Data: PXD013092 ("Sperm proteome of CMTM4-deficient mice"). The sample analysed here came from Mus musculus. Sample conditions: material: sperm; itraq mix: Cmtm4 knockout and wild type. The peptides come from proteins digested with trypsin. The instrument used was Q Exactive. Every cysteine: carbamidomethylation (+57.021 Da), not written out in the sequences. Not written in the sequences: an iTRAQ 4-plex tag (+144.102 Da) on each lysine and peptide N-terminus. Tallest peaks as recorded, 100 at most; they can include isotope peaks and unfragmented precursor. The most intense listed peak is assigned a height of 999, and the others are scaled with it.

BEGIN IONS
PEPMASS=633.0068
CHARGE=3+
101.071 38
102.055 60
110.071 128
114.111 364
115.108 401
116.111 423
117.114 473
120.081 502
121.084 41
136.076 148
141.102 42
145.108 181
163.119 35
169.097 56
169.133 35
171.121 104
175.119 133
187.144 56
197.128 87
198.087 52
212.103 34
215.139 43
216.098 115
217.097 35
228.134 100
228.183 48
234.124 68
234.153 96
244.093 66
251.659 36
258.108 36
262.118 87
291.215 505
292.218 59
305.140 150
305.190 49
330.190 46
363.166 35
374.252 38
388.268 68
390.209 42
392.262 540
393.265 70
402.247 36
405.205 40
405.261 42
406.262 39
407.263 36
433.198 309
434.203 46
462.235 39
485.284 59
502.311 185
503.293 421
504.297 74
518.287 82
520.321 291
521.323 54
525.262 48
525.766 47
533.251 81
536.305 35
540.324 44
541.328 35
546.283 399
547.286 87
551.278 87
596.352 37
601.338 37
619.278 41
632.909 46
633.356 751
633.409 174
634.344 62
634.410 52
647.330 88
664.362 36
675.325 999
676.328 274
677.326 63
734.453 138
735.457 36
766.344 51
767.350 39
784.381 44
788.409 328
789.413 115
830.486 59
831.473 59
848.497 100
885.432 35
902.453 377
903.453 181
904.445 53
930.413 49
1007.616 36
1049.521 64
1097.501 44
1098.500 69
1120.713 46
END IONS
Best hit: CQLEINFNTLQTK
Match probability: 99%
Modified residues: only the fixed ones
Monoisotopic mass: 1896.0019 Da
Precursor mass error: -1.7 ppm
Matched intensity: 73%
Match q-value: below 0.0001
Neutral mass: 1895.999 Da
Peak labels:
* 675.325 = b4
* 392.262 = y2
* 291.215 = y1
* 120.081 = F immonium
* 117.114 = reporter
* 116.111 = reporter
* 503.293 = y3-NH3
* 115.108 = reporter
* 546.283 = b3
* 902.453 = b6
* 114.111 = reporter
* 788.409 = b5
* 433.198 = b2
* 520.321 = y3
* 676.328 = b4 iso1
* 502.311 = y3-H2O
* 145.108 = intact tag
* 903.453 = b6 iso1
* 305.140 = b1
* 734.453 = y5
* 789.413 = b5 iso1
* 216.098 = internal NT
* 228.134 = internal IN
* 848.497 = y6
* 647.330 = a4
* 197.128 = internal TL-H2O
* 547.286 = b3 iso1
* 262.118 = internal NF
* 518.287 = a3
* 504.297 = y3-NH3 iso1
* 393.265 = y2 iso1
* 234.124 = internal NF-CO
* 1049.521 = b7
* 677.326 = b4 iso2
* 102.055 = E immonium
* 830.486 = y6-H2O
* 831.473 = y6-NH3
* 292.218 = y1 iso1
* 187.144 = internal TL-CO
* 521.323 = y3 iso1
* 198.087 = internal NT-H2O
* 434.203 = b2 iso1
* 215.139 = internal TL
* 121.084 = F immonium iso1
* 405.205 = a2
* 374.252 = y2-H2O
* 101.071 = Q immonium
* 735.457 = y5 iso1
* 251.659 = y3-H2O++
* 885.432 = b6-NH3
* 363.166 = internal FNT